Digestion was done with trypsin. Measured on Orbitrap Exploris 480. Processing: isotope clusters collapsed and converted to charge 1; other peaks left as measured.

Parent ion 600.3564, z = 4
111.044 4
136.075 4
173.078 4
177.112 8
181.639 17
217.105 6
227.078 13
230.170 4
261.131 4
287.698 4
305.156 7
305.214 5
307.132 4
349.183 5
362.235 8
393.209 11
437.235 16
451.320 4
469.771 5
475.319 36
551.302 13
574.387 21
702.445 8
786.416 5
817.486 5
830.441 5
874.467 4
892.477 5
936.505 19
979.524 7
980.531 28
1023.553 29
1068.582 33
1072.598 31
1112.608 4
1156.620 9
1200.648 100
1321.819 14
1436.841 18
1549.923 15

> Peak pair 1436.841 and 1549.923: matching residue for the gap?
gap=113.082; residue=leucine or isoleucine (L/I); residue mass=113.084

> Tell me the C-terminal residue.
Lysine [K].

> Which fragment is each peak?
y1 (451.320); y8 (1321.819); y9 (1436.841); y10 (1549.923); b1 (362.235); b2 (475.319); b3 (574.387); b4 (702.445); immonium Y (136.075); intact tag (305.214)

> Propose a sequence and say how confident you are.
[TMTpro]-GIVQM[Oxidation]LDLLRPVYEK[TMTpro], 99%

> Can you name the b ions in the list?
b1, b2, b3 and b4.

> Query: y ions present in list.
y1, y8, y9 and y10.

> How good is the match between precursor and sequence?
The m/z should be 600.3560 in theory, so the error is +0.6 ppm.